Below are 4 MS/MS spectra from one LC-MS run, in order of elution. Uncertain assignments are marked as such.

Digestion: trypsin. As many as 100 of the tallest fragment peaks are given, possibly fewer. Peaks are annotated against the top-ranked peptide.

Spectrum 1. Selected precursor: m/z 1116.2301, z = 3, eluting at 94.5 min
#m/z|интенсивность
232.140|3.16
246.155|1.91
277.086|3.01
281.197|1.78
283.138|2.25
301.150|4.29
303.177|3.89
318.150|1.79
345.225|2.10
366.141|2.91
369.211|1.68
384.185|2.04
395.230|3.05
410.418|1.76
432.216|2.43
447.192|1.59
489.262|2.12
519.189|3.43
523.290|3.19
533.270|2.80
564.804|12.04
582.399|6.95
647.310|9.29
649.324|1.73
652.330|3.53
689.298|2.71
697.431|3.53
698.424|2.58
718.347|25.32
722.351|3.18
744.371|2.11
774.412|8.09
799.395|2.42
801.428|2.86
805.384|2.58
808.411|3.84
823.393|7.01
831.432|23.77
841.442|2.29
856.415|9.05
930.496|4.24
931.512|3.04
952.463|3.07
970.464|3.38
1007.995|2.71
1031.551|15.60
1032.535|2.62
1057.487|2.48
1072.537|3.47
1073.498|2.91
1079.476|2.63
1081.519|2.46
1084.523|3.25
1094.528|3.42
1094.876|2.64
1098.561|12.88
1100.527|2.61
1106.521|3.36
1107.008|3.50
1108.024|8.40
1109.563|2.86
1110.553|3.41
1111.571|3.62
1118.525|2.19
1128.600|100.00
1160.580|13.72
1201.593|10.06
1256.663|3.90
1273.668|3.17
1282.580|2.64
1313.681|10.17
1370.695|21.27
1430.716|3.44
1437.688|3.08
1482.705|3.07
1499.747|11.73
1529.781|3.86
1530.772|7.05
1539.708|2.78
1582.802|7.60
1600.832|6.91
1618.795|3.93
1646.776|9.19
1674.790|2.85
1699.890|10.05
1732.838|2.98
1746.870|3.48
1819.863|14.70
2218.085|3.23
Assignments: 246.155 y2 | 303.177 y3 | 432.216 y4 | 533.270 y5 | 647.310 y6 | 718.347 y7 | 831.432 y8 | 930.496 y9 | 1031.551 y10 | 1128.600 y11 | 564.804 y11++ | 1256.663 y12 | 1313.681 y13 | 1370.695 y14 | 1499.747 y15 | 1646.776 y16 | 582.399 b6 | 697.431 b7 | 1430.716 b14 | 1529.781 b15 | 1600.832 b16 | 1699.890 b17 | 2218.085 b22 | 1109.563 b22++ | 1111.571 y11-NH3 | 1482.705 y15-NH3 | 1073.498 y21-NH3++ | 281.197 b3-H2O | 1582.802 b16-H2O | 841.442 b17-H2O++ | 1007.995 b20-H2O++ | 1100.527 b22-H2O++ | 277.086 M[+15.9949]E internal | 283.138 GQP internal | 318.150 AVM[+15.9949] internal | 384.185 GQPT internal | 447.192 AVM[+15.9949]E internal | 1530.772 b15 iso1
Suggested sequence: GKIIGIDLGTTNSC[+57.0215]VAVM[+15.9949]EGGQPTVIANTEGAR via the M+1 peak
Probability: 99%
Mods: carbamidomethylation on C14 and oxidation on M18; Monoisotopic mass: 3344.6704 Da; Explained intensity: 62%; Bond coverage: 20 of 32

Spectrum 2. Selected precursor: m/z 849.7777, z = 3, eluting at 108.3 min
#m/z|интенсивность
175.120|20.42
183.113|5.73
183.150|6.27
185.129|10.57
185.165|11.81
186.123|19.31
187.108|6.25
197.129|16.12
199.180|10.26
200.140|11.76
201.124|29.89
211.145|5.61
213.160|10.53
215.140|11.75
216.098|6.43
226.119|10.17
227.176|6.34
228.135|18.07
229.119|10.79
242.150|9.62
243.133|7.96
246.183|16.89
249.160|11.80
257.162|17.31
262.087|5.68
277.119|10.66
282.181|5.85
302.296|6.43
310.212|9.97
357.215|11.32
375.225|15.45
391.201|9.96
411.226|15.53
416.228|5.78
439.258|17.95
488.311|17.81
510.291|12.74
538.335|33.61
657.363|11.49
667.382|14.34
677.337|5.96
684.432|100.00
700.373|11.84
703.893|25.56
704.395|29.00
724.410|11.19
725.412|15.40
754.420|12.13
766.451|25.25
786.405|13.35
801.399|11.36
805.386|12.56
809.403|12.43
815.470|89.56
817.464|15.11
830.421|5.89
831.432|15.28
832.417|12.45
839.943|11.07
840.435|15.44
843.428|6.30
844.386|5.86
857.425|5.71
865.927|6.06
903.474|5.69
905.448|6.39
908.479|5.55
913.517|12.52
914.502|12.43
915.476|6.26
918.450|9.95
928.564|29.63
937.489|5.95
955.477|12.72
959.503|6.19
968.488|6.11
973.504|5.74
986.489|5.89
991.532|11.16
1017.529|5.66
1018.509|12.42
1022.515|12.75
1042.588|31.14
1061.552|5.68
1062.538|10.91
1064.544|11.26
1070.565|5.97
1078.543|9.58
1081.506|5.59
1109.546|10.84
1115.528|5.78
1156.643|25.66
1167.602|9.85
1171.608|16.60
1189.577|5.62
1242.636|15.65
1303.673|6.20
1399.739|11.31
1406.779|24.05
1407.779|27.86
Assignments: 246.183 y2 | 375.225 y3 | 488.311 y4 | 684.432 y6 | 815.470 y7 | 928.564 y8 | 1042.588 y9 | 1156.643 y10 | 1303.673 y11 | 257.162 b3 | 538.335 b6 | 667.382 b7 | 766.451 b8 | 913.517 b9 | 1171.608 b11 | 1242.636 b12 | 865.927 b16++ | 357.215 y3-H2O | 857.425 b16-NH3++ | 843.428 prec-NH3+++ | 282.181 PAI internal | 310.212 PVL internal | 411.226 PAIE internal | 439.258 PVLE internal | 510.291 PAIEV internal | 657.363 PAIEVF internal
Suggested sequence: AGKPAIEVFEEAM[+15.9949]NNIMPVLEVK via the M+2 peak
Probability: 99%
Mods: oxidation on M13; Monoisotopic mass: 2544.2968 Da; Explained intensity: 41%; Bond coverage: 15 of 22

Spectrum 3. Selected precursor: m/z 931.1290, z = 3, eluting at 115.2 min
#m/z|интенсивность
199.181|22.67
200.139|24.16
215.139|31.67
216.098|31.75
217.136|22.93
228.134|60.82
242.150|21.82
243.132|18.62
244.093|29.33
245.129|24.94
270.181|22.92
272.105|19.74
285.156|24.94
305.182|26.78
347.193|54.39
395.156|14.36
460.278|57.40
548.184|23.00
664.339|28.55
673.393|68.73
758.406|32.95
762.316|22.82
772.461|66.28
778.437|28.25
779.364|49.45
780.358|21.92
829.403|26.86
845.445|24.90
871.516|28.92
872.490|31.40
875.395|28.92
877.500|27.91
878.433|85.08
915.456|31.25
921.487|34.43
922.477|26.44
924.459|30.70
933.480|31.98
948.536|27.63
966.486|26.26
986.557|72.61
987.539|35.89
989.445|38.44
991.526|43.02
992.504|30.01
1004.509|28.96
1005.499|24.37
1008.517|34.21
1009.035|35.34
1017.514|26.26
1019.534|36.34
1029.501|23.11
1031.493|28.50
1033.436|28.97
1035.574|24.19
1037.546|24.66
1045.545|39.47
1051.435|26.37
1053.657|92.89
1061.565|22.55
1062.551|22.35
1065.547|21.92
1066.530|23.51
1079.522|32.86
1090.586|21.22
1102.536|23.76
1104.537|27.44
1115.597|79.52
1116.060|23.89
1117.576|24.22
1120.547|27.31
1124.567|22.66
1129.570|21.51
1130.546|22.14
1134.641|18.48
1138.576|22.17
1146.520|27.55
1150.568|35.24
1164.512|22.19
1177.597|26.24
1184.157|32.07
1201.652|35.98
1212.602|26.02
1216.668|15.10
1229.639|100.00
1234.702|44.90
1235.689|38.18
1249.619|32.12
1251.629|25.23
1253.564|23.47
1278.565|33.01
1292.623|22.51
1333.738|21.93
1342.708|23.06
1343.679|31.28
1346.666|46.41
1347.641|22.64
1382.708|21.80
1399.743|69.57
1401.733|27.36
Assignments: 347.193 y3 | 460.278 y4 | 673.393 y6 | 772.461 y7 | 871.516 y8 | 986.557 y9 | 1115.597 y10 | 1229.639 y11 | 1342.708 y12 | 1399.743 y13 | 1051.435 b10 | 1164.512 b11 | 1278.565 b12 | 1212.602 y11-NH3 | 1382.708 y13-NH3 | 272.105 b3-H2O | 1146.520 b11-H2O | 285.156 NLG internal | 548.184 PGMM[+15.9949]D internal
Suggested sequence: ASMPGMM[+15.9949]DTILNLGLNEDVVNVLAEK via the M+1 peak
Probability: 40%
Other possibilities: ASMP[+15.9949]GMMDTILNLGLNEDVVNVLAEK via the M+1 peak, probability 35%; ASMPGM[+15.9949]MDTILNLGLNEDVVNVLAEK via the M+1 peak, probability 25%

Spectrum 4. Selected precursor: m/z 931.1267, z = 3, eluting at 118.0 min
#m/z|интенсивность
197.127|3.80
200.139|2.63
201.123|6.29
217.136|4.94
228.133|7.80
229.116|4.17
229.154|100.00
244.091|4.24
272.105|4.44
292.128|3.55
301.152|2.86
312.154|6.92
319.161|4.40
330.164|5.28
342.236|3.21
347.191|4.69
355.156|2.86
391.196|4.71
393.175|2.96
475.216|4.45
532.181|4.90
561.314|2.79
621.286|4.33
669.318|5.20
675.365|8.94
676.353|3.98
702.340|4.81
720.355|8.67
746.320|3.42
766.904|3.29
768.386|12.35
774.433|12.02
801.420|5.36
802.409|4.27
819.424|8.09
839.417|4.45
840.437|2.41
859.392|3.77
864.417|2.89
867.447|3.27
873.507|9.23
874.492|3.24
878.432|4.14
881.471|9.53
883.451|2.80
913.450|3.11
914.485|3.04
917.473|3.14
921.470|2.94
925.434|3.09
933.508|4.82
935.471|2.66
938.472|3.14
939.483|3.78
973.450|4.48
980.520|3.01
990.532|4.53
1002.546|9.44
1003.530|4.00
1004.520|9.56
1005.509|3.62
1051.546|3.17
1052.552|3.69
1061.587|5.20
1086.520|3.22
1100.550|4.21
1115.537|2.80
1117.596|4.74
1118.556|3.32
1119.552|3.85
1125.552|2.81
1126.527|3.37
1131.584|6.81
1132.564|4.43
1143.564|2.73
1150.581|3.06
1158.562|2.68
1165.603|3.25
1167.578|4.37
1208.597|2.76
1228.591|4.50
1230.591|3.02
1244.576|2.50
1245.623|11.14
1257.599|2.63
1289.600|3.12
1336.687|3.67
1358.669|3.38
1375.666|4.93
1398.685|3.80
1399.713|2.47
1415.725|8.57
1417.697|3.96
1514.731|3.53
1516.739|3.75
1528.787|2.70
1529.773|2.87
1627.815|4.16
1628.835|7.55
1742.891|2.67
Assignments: 347.191 y3 | 561.314 y5 | 675.365 y6 | 774.433 y7 | 873.507 y8 | 1002.546 y9 | 1131.584 y10 | 1245.623 y11 | 1415.725 y13 | 330.164 y3-NH3 | 1228.591 y11-NH3 | 1398.685 y13-NH3 | 1165.603 y21-NH3++ | 272.105 b3-H2O
Suggested sequence: ASMPGMMDTILNLGLNEEVVNTLAEK via the M+1 peak
Probability: 50%
Other possibilities: ASMPGMMDTILN[+0.9840]LGLNEEVVNTLAEK, probability 35%